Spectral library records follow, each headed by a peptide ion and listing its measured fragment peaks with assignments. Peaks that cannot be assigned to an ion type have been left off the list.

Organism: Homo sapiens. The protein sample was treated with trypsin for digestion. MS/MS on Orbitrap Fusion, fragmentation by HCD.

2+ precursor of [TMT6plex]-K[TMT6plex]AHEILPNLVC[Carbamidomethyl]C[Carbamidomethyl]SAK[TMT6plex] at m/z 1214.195
230.170,45[tag ion]  376.275,30[y1]
447.312,17[y2]  534.345,12[y3]
559.436,11[a1]  587.428,41[b1]
630.471,5[a2]  658.465,21[b2]
681.420,4[b8 2+]  694.375,15[y4]
737.963,5[b9 2+]  767.530,9[a3]
787.494,3[b10 2+]  795.526,32[b3]
854.406,49[y5]  896.569,9[a4]
924.567,66[b4]  953.475,16[y6]
1009.652,12[a5]  1037.651,56[b5]
1066.562,10[y7]  1122.736,13[a6]
1150.735,87[b6]  1180.598,4[y8]
1205.190,17[p-H2O 2+]  1205.686,32[p-NH3 2+]
1260.631,4[y9-NH3]  1277.654,100[y9]
1361.825,8[b8]  1390.735,31[y10]
1446.922,4[a9]  1447.915,4[a9 isotope]
1474.916,11[b9]  1503.823,18[y11]
1545.990,4[a10]  1573.981,10[b10]
1632.860,12[y12]  1769.920,11[y13]
1840.964,13[y14]
Conf.: confident